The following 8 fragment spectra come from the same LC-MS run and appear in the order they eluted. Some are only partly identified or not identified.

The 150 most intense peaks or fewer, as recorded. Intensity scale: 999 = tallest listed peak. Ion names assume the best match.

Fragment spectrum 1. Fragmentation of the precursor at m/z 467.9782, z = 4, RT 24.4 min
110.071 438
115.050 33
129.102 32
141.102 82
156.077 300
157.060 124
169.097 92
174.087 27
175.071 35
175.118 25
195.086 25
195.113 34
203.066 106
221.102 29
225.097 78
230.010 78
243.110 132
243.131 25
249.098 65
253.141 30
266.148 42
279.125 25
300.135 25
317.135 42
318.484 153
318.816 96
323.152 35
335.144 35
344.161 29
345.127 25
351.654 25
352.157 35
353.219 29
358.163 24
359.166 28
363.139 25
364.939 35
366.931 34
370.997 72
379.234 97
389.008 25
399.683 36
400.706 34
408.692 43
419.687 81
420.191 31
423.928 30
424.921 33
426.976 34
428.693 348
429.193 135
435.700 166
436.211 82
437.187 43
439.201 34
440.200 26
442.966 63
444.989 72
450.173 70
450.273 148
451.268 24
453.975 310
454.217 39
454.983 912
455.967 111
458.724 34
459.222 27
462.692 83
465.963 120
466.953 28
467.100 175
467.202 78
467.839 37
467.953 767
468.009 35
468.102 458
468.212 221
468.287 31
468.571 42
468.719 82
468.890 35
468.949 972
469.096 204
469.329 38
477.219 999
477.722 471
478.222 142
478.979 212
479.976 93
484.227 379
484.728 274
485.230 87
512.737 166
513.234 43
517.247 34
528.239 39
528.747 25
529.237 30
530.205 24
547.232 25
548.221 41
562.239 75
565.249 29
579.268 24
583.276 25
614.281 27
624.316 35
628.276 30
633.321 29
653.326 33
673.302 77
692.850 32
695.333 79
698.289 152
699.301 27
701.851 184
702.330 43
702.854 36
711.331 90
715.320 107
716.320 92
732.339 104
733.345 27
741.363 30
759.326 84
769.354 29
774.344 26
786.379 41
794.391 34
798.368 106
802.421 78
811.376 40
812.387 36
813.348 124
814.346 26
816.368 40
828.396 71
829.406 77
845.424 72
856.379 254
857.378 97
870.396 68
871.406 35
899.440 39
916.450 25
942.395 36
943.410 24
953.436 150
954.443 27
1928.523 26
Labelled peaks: y9²⁺ = 477.219 | y9²⁺ iso1 = 477.722 | immonium H = 110.071 | y8²⁺ = 428.693 | y1 = 156.077 | y8 = 856.379 | y14²⁺ = 701.851 | y10²⁺ = 512.737 | y9³⁺ = 318.484 | y9 = 953.436 | internal PPALA = 450.273 | y9²⁺ iso2 = 478.222 | y8²⁺ iso1 = 429.193 | y2 = 243.110 | b7-NH3 = 715.320 | b7 = 732.339 | internal PPAL = 379.234 | y8 iso1 = 857.378 | y9³⁺ iso1 = 318.816 | b7-NH3 iso1 = 716.320 | internal PA = 169.097 | y7 = 759.326 | internal PA-CO = 141.102 | y8-H2O²⁺ = 419.687 | y2-H2O = 225.097 | b8 = 845.424 | b8-NH3 = 828.396 | b4-NH3 = 450.173 | y4 = 437.187 | y10²⁺ iso1 = 513.234 | internal PPA = 266.148 | y5-NH3 = 548.221 | b9-NH3 = 899.440 | internal PP = 195.113 | internal PPGHQ = 517.247 | y13²⁺ = 653.326 | y14-H2O²⁺ = 692.850 | y8-H2O²⁺ iso1 = 420.191 | y5 = 565.249 | internal PALA = 353.219 | a2 = 174.087 | b7 iso1 = 733.345 | y9 iso1 = 954.443 | internal PGHQGH = 614.281 | internal GH = 195.086 | b5-NH3 = 547.232 | y6²⁺ = 351.654 | b7-NH3²⁺ = 358.163
Candidate sequences:
1) NSQHPPALAPPGHQGHSH, 99%

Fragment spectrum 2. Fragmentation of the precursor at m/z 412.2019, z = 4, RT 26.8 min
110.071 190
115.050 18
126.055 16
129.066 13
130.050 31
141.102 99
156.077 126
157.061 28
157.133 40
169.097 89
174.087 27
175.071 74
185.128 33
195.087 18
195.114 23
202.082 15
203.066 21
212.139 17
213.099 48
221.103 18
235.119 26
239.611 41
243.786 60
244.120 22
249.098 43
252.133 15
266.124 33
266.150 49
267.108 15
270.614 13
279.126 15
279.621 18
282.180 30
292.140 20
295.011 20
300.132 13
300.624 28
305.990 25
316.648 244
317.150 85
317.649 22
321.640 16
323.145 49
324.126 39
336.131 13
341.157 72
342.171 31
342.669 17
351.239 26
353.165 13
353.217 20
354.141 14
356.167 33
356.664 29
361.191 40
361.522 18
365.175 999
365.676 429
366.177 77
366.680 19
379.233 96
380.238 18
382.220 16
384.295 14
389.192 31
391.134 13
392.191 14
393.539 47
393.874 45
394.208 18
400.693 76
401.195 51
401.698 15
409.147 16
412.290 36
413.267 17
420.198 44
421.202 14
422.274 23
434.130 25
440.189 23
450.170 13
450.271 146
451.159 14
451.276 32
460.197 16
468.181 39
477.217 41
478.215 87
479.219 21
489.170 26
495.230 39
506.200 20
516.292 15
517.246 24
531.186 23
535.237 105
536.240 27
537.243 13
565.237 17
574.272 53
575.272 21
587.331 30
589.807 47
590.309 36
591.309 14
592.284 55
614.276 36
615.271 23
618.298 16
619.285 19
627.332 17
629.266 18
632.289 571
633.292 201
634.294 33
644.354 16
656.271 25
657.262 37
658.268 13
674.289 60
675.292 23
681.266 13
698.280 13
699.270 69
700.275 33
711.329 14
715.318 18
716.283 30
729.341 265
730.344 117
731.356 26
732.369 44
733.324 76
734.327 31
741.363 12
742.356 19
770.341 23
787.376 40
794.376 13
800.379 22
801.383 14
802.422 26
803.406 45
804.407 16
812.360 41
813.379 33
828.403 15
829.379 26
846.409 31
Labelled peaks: y7²⁺ = 365.175 | y6 = 632.289 | y7²⁺ iso1 = 365.676 | y7 = 729.341 | y6²⁺ = 316.648 | y6 iso1 = 633.292 | immonium H = 110.071 | internal PPALA = 450.271 | y1 = 156.077 | y7 iso1 = 730.344 | y5 = 535.237 | internal PA-CO = 141.102 | internal PPAL = 379.233 | internal PA = 169.097 | y4 = 478.215 | y6²⁺ iso1 = 317.150 | y7²⁺ iso2 = 366.177 | b7 = 733.324 | y8²⁺ = 400.693 | a2 = 175.071 | y3 = 341.157 | y7³⁺ = 243.786 | internal PPGHQG = 574.272 | y8²⁺ iso1 = 401.195 | internal PPA = 266.150 | y3-H2O = 323.145 | y2 = 213.099 | y12³⁺ = 393.539 | y12²⁺ = 589.807 | y12³⁺ iso1 = 393.874 | internal PGHQ = 420.198 | y4²⁺ = 239.611 | internal PGHQG = 477.217 | y11³⁺ = 361.191 | internal AL-CO = 157.133 | y3-NH3 = 324.126 | b4 = 468.181 | y12²⁺ iso1 = 590.309 | internal AL = 185.128 | y6 iso2 = 634.294 | internal QH = 266.124 | internal PPALA iso1 = 451.276 | b7 iso1 = 734.327 | b8 = 846.409 | internal PPGH = 389.192 | internal PAL = 282.180 | y7-NH3²⁺ = 356.664 | y5 iso1 = 536.240 | b8-NH3 = 829.379 | internal HP = 235.119 | internal PP = 195.114 | a4 = 440.189 | y6²⁺ iso2 = 317.649 | y8 = 800.379 | y7³⁺ iso1 = 244.120 | b2 = 203.066 | internal PPGHQG iso1 = 575.272 | y4 iso1 = 479.219 | internal PALA = 353.217 | internal PGH = 292.140 | y7²⁺ iso3 = 366.680 | b7-H2O = 715.318 | y2-H2O = 195.087 | y11³⁺ iso1 = 361.522 | y12³⁺ iso2 = 394.208 | internal PPAL iso1 = 380.238 | b5 = 565.237 | y8²⁺ iso2 = 401.698 | internal PPG = 252.133 | b8-H2O = 828.403 | internal PGHQ iso1 = 421.202 | y8 iso1 = 801.383 | b4-NH3 = 451.159 | b4-H2O = 450.170 | a5 = 537.243
Candidate sequences:
1) N[+0.9840]SQHPPALAPPGHQGH, 50%
2) NSQ[+0.9840]HPPALAPPGHQGH, 50%

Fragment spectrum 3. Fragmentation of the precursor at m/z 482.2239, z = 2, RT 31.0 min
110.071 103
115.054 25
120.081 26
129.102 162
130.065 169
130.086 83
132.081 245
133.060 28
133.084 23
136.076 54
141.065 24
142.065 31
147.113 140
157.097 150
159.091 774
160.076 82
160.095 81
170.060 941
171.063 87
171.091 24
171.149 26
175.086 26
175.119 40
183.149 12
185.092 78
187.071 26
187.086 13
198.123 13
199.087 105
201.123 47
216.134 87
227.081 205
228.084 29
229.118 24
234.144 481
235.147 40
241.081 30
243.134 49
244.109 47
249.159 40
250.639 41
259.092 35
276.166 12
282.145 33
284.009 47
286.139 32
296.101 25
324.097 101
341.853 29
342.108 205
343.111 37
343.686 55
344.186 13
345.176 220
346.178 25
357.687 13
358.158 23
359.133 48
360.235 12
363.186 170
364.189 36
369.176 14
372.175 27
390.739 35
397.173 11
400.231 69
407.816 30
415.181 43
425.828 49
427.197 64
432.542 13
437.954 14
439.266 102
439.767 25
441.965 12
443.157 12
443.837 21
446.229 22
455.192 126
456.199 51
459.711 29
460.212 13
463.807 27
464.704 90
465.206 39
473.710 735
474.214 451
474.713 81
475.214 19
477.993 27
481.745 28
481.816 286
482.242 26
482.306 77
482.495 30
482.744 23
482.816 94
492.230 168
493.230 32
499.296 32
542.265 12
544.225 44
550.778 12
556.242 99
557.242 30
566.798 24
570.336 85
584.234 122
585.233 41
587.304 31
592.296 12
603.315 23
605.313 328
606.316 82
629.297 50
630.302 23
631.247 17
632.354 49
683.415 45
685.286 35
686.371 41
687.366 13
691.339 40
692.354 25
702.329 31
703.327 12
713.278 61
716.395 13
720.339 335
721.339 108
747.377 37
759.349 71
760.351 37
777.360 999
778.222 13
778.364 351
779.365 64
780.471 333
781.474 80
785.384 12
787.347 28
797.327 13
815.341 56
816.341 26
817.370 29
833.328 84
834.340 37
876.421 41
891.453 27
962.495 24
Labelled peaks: y7 = 777.360 | immonium W = 159.091 | p-NH3²⁺ = 473.710 | y2 = 234.144 | p-NH3²⁺ iso1 = 474.214 | y7 iso1 = 778.364 | y6 = 720.339 | y5 = 605.313 | y3-H2O = 345.176 | y3 = 363.186 | y4 = 492.230 | y1-H2O = 129.102 | y1 = 147.113 | y6 iso1 = 721.339 | y2-H2O = 216.134 | y1-NH3 = 130.086 | y5 iso1 = 606.316 | immonium W iso1 = 160.095 | p-NH3²⁺ iso2 = 474.713 | y7-H2O = 759.349 | y7 iso2 = 779.365 | internal LE = 243.134 | b3 = 359.133 | b2 = 244.109 | internal DL-CO = 201.123 | internal GDLE = 415.181 | y2 iso1 = 235.147 | y7-H2O iso1 = 760.351 | y3 iso1 = 364.189 | internal EE = 259.092 | y4 iso1 = 493.230 | internal GDL = 286.139 | y5-H2O = 587.304 | y6-H2O = 702.329 | internal EE-H2O = 241.081 | internal LEE = 372.175 | y3-H2O iso1 = 346.178 | internal DL = 229.118 | internal DLE = 358.158 | p-NH3²⁺ iso3 = 475.214 | y6-H2O iso1 = 703.327
Candidate sequences:
1) WGDLEESK, 99%

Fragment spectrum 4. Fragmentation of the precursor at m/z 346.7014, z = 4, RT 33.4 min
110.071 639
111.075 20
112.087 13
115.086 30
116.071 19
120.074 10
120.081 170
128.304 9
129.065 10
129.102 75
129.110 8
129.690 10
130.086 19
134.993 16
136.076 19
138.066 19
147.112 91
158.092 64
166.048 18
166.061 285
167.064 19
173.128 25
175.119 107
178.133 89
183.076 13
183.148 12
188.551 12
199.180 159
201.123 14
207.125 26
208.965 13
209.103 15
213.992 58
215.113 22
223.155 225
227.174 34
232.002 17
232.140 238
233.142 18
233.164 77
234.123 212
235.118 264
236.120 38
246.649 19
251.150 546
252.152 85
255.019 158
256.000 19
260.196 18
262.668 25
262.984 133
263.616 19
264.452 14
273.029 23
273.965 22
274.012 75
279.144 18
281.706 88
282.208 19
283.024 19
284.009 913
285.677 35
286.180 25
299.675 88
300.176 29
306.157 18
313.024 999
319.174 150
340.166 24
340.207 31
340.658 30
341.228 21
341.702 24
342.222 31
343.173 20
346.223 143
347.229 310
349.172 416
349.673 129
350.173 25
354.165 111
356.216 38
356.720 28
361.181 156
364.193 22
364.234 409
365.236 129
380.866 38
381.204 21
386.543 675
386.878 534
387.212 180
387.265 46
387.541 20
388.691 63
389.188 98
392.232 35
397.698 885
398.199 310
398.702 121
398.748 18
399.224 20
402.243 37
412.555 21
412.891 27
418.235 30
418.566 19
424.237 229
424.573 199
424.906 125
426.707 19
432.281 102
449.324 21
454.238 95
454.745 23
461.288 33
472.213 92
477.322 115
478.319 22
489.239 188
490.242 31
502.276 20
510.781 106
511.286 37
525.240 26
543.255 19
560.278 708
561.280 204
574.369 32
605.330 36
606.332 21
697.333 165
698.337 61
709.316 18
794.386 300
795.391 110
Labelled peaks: y7²⁺ = 397.698 | y5 = 560.278 | y10³⁺ = 386.543 | immonium H = 110.071 | internal LH = 251.150 | y10³⁺ iso1 = 386.878 | y6²⁺ = 349.172 | b3 = 364.234 | y7²⁺ iso1 = 398.199 | y7 = 794.386 | internal PH = 235.118 | y2 = 232.140 | y11³⁺ = 424.237 | internal LH-CO = 223.155 | y5 iso1 = 561.280 | y11³⁺ iso1 = 424.573 | y4 = 489.239 | y10³⁺ iso2 = 387.212 | y6 = 697.333 | a2 = 199.180 | y3 = 361.181 | y6²⁺ iso1 = 349.673 | b3 iso1 = 365.236 | y11³⁺ iso2 = 424.906 | y7²⁺ iso2 = 398.702 | b4 = 477.322 | y7 iso1 = 795.391 | y1 = 175.119 | y9²⁺ = 510.781 | y7-NH3²⁺ = 389.188 | y8²⁺ = 454.238 | y4-NH3 = 472.213 | internal LH iso1 = 252.152 | y1-NH3 = 158.092 | y7-H2O²⁺ = 388.691 | y6 iso1 = 698.337 | internal PH iso1 = 236.120 | y9²⁺ iso1 = 511.286 | b2 = 227.174 | internal HLLP = 461.288 | y4 iso1 = 490.242 | y6-NH3²⁺ = 340.658 | internal PH-CO = 207.125 | y6²⁺ iso2 = 350.173 | y6-H2O²⁺ = 340.166 | y2-NH3 = 215.113 | a4 = 449.324 | immonium H iso1 = 111.075 | y3-H2O = 343.173 | y5-NH3 = 543.255 | y2 iso1 = 233.142 | internal PHA = 306.157 | internal HA = 209.103 | immonium R-NH3 = 112.087
Candidate sequences:
1) LLHLLPHAQEGR, 99%

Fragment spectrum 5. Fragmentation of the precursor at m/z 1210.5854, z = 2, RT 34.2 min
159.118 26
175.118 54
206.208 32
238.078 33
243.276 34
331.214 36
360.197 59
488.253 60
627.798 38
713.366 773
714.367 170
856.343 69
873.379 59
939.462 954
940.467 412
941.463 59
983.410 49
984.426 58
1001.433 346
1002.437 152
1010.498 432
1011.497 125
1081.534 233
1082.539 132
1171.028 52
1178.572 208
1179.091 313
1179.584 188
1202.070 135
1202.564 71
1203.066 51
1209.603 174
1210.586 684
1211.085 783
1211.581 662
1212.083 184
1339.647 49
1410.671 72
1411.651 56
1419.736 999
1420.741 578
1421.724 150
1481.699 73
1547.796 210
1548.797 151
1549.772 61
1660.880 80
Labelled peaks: y14 = 1419.736 | y9 = 939.462 | p²⁺ iso1 = 1211.085 | y7 = 713.366 | p²⁺ = 1210.586 | p²⁺ iso2 = 1211.581 | y14 iso1 = 1420.741 | y10 = 1010.498 | y9 iso1 = 940.467 | b10 = 1001.433 | y11 = 1081.534 | y15 = 1547.796 | p²⁺ iso3 = 1212.083 | y7 iso1 = 714.367 | b10 iso1 = 1002.437 | y15 iso1 = 1548.797 | p-NH3²⁺ = 1202.070 | y11 iso1 = 1082.539 | y10 iso1 = 1011.497 | y16 = 1660.880 | b15 = 1481.699 | b14 = 1410.671 | p-NH3²⁺ iso1 = 1202.564 | b9-NH3 = 856.343 | y4 = 488.253 | y3 = 360.197 | b9 = 873.379 | y9 iso2 = 941.463 | y1 = 175.118 | p-NH3²⁺ iso2 = 1203.066 | b13 = 1339.647 | b10-H2O = 983.410
Candidate sequences:
1) PENGSGM[+15.9949]ALQPLQAAPEPGAQGQR, 90%

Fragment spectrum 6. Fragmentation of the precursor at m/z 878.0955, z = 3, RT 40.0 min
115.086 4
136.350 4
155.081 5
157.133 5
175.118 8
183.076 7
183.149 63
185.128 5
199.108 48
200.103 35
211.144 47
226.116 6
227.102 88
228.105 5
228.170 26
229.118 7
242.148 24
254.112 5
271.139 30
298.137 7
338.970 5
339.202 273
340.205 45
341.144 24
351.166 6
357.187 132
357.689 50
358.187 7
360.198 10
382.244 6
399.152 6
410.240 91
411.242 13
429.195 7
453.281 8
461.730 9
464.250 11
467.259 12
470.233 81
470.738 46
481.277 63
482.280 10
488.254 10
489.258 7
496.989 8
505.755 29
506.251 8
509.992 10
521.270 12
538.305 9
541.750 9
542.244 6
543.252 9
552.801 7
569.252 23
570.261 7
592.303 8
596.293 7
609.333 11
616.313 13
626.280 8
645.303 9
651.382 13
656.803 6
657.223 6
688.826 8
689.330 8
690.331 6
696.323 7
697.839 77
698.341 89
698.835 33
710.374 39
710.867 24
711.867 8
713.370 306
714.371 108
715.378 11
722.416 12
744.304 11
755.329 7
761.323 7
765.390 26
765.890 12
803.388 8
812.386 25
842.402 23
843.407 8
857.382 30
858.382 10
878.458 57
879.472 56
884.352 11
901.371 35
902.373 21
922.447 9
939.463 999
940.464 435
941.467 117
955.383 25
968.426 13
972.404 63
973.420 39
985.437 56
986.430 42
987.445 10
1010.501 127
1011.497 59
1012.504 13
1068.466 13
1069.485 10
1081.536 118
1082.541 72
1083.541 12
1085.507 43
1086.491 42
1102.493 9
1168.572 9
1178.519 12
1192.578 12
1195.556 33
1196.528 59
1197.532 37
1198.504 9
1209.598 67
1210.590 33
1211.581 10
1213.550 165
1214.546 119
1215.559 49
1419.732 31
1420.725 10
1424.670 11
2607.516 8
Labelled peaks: y9 = 939.463 | y9 iso1 = 940.464 | y7 = 713.370 | internal LQP = 339.202 | b12 = 1213.550 | y7²⁺ = 357.187 | y10 = 1010.501 | b12 iso1 = 1214.546 | y11 = 1081.536 | y9 iso2 = 941.467 | y7 iso1 = 714.371 | internal ALQP = 410.240 | internal PE = 227.102 | y9²⁺ = 470.233 | y11 iso1 = 1082.541 | y12 = 1209.598 | internal PLQAA = 481.277 | internal PL-CO = 183.149 | b10 = 972.404 | b12-NH3 = 1196.528 | y10 iso1 = 1011.497 | y7²⁺ iso1 = 357.689 | b12 iso2 = 1215.559 | internal PE-CO = 199.108 | internal PL = 211.144 | y9²⁺ iso1 = 470.738 | internal LQP iso1 = 340.205 | b11 = 1085.507 | y14²⁺ = 710.374 | b12-NH3 iso1 = 1197.532 | b9 = 901.371 | internal QA = 200.103 | b12-H2O = 1195.556 | y14 = 1419.732 | internal QAA = 271.139 | y10²⁺ = 505.755 | y15-H2O²⁺ = 765.390 | b10-NH3 = 955.383 | internal PEN = 341.144 | internal LQ = 242.148 | y8 = 842.402 | b5 = 569.252 | b9 iso1 = 902.373 | internal ALQP iso1 = 411.242 | y6 = 616.313 | y10 iso2 = 1012.504 | b11-NH3 = 1068.466 | y15-H2O²⁺ iso1 = 765.890 | y12-NH3 = 1192.578 | y11 iso2 = 1083.541 | internal QPLQ = 467.259 | y7 iso2 = 715.378 | b9-NH3 = 884.352 | y14 iso1 = 1420.725 | internal PLQAA iso1 = 482.280 | y3 = 360.198 | y4 = 488.254 | y9-NH3 = 922.447 | y9-NH3²⁺ = 461.730 | b6 = 626.280 | y8 iso1 = 843.407 | y1 = 175.118 | y12-H2O²⁺ = 596.293 | y7²⁺ iso2 = 358.187 | b2 = 229.118 | internal APE = 298.137 | internal QP = 226.116 | internal AL = 185.128 | internal PG = 155.081 | internal PE iso1 = 228.105 | internal AL-CO = 157.133
Candidate sequences:
1) LDPENGSGMALQPLQAAPEPGAQGQR, 99%

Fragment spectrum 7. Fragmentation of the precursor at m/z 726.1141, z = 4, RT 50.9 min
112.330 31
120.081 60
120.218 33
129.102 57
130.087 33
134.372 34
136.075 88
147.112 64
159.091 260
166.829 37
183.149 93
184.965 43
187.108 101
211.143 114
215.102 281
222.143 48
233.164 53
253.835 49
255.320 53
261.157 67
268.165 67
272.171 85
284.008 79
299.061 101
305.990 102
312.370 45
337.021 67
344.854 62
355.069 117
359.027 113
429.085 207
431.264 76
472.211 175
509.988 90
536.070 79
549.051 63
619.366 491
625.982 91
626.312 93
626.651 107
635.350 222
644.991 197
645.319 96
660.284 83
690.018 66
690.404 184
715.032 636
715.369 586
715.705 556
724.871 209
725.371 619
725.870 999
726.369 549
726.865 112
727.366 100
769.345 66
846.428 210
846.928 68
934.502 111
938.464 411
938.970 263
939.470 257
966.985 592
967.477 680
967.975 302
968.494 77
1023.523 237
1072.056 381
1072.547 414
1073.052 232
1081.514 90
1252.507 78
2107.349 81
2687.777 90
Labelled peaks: y20³⁺ = 715.032 | y18²⁺ = 966.985 | y20³⁺ iso1 = 715.369 | y20³⁺ iso2 = 715.705 | y5 = 619.366 | y17²⁺ = 938.464 | y20²⁺ = 1072.056 | b2 = 215.102 | y17²⁺ iso1 = 938.970 | immonium W = 159.091 | y17²⁺ iso2 = 939.470 | y19²⁺ = 1023.523 | y15²⁺ = 846.428 | y18³⁺ = 644.991 | y6 = 690.404 | internal PL = 211.143 | y17³⁺ iso2 = 626.651 | a2 = 187.108 | internal PL-CO = 183.149 | y17³⁺ iso1 = 626.312 | y17³⁺ = 625.982 | y2 = 272.171 | y15²⁺ iso1 = 846.928 | internal PLG = 268.165
Candidate sequences:
1) VDVWAGMPLGPSGWGDLEESKAPHLPR, 90%

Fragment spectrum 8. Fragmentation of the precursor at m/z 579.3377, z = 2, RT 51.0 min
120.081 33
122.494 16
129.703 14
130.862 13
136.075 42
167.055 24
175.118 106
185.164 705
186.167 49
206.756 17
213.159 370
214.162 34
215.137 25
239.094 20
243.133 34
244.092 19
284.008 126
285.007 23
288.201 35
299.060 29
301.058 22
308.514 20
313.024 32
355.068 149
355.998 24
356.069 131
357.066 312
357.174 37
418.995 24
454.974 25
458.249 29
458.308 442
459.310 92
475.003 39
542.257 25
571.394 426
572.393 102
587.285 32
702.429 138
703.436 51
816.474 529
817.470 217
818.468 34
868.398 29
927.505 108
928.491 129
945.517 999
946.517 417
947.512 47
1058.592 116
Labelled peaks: y8 = 945.517 | a2 = 185.164 | y7 = 816.474 | y4 = 458.308 | y5 = 571.394 | y8 iso1 = 946.517 | b2 = 213.159 | y6 = 702.429 | y8-NH3 = 928.491 | y9 = 1058.592 | y8-H2O = 927.505 | y1 = 175.118 | y5 iso1 = 572.393 | y4 iso1 = 459.310 | y6 iso1 = 703.436 | a2 iso1 = 186.167 | internal LEN = 357.174 | y2 = 288.201 | b2 iso1 = 214.162 | internal LE = 243.133 | b5 = 587.285 | internal LE-CO = 215.137 | internal EN = 244.092
Candidate sequences:
1) VLENMLGLLR, 99%

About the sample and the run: This one is from Homo sapiens. Frag. method: HCD.